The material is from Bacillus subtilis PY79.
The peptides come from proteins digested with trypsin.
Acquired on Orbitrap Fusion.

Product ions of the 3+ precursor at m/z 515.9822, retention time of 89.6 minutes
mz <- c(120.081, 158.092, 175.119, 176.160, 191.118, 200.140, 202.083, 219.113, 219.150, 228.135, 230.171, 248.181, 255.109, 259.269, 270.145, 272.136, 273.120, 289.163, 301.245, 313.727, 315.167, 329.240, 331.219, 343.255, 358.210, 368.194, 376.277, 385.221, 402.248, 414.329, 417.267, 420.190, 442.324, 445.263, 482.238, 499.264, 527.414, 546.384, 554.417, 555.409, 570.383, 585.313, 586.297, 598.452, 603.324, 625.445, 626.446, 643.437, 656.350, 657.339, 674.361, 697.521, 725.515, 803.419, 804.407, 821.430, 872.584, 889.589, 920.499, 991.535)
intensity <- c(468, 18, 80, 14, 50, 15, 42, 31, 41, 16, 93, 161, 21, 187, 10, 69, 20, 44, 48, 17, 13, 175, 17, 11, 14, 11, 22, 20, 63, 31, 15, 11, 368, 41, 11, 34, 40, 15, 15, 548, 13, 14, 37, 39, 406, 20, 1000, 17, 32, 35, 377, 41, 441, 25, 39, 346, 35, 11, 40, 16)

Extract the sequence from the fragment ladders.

The precursor has m/z 515.9822 and charge 3+, which gives a neutral mass of 1544.925 Da.

y ladder from the C-terminus, baseline water + proton = 19.018:
y1 175.119: +156.101 = R
y2 289.163: +114.044 = N
y3 402.248: +113.085 = L/I
y5 603.324: +201.076 = possibly N + S
y6 674.361: +71.037 = A
y7 821.430: +147.069 = F
y8 920.499: +99.069 = V
y9 991.535: +71.036 = A
The last y ion falls 554.40 short of MH+, which corresponds to a gap, left open

b ions in order from the N-terminus, measured from a proton (1.007):
b1 329.240: +328.233 = V with the terminal +229.16
b2 442.324: +113.084 = L/I
b3 555.409: +113.085 = L/I
b4 626.446: +71.037 = A
b5 725.515: +99.069 = V
b6 872.584: +147.069 = F

What the steps support is (tmt)-VLLAVFA<201.076>LNR; they leave the rest open. Read L as L or I.

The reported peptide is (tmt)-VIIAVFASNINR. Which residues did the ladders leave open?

- SN: calculated 201.075, observed 201.076
Calculated mass 1544.924 Da; observed 1544.925 Da.

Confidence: high
Fragment assignments: [(120.081, "immonium F"), (158.092, "y_1-17"), (175.119, "y_1"), (191.118, "int(FA-28)"), (200.140, "int(NI-28)"), (202.083, "int(SN)"), (219.113, "int(FA)"), (228.135, "int(NI)"), (230.171, "tag ion"), (255.109, "int(ASN-18)"), (272.136, "y_2-17"), (273.120, "int(ASN)"), (289.163, "y_2"), (301.245, "a_1"), (315.167, "int(SNI)"), (329.240, "b_1"), (385.221, "y_3-17"), (402.248, "y_3"), (414.329, "a_2"), (420.190, "int(FASN)"), (442.324, "b_2"), (499.264, "y_4-17"), (527.414, "a_3"), (555.409, "b_3"), (585.313, "y_5-18"), (586.297, "y_5-17"), (598.452, "a_4"), (603.324, "y_5"), (626.446, "b_4"), (656.350, "y_6-18"), (657.339, "y_6-17"), (674.361, "y_6"), (697.521, "a_5"), (725.515, "b_5"), (803.419, "y_7-18"), (804.407, "y_7-17"), (821.430, "y_7"), (872.584, "b_6"), (920.499, "y_8"), (991.535, "y_9")]